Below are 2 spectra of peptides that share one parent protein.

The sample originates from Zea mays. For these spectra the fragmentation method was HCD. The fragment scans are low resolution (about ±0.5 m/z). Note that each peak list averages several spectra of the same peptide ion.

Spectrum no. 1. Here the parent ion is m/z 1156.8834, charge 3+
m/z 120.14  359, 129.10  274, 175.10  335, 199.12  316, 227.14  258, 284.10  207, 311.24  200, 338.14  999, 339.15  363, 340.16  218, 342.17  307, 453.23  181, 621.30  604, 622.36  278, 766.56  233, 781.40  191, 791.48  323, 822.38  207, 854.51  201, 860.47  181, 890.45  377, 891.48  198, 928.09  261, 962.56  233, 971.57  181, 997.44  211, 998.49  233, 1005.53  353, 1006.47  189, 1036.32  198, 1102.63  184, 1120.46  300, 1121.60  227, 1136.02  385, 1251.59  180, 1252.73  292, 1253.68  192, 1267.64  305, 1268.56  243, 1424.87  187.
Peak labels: 175.10 = y1+ +R, 338.14 = y2+ +Y, 453.23 = y3+ +D, 621.30 = y5+ +PA, 311.24 = y5++, 791.48 = y7+ +GI, 890.45 = y8+ +V, 1005.53 = y9+ +D, 1120.46 = y10+ +D, 1267.64 = y11+ +F, 227.14 = b2+ +IL, 342.17 = b3+ +D, 860.47 = b7+, 997.44 = b8+ +H, 854.51 = b14++, 928.09 = b15++ +F, 971.57 = b16++ +S, 822.38 = b20+++, 1424.87 = b24++, 962.56 = b16-H2O++, 199.12 = a2+, 120.14 = Imm-F, 622.36 = y5+ isotope, 891.48 = y8+ isotope, 1006.47 = y9+ isotope, 1121.60 = y10+ isotope, 1268.56 = y11+ isotope
Candidates, best first:
#1 ILDFFSHHPESLHM[+15.9949]FSFLFDDVGIPADYR: firm

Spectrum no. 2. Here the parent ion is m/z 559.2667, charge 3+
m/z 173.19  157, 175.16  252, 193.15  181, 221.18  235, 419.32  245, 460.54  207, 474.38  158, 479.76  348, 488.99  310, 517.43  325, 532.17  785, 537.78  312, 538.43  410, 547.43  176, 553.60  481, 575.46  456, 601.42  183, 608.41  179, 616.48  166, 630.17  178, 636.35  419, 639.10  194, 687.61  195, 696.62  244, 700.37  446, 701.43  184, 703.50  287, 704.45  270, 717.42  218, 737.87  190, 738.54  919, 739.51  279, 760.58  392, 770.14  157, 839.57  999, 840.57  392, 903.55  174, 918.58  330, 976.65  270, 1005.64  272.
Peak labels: 175.16 = y1+ +R, 474.38 = y4+ +LVS, 575.46 = y5+ +T, 738.54 = y6+ +Y, 839.57 = y7+ +T, 976.65 = y8+ +H, 488.99 = y8++, 538.43 = y9++ +V, 639.10 = y12++ +GSG, 696.62 = y13++ +D, 770.14 = y14++ +M[+15.9949], 700.37 = b7+, 419.32 = b8++ +H, 630.17 = y12-H2O++, 687.61 = y13-H2O++, 601.42 = b6+ or y11-H2O++, 553.60 = prec-H2O+++, 701.43 = b7+ isotope, 739.51 = y6+ isotope, 840.57 = y7+ isotope
Candidates, best first:
#1 HM[+15.9949]DGSGVHTYTLVSR: firm

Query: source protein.
Catalase isozyme 2 (CAT2, P12365).

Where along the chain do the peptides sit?
ILDFFSHHPESLHMFSFLFDDVGIPADYR (171-199), HMDGSGVHTYTLVSR (200-214).

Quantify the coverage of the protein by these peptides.
44 of 491 residues covered (9%).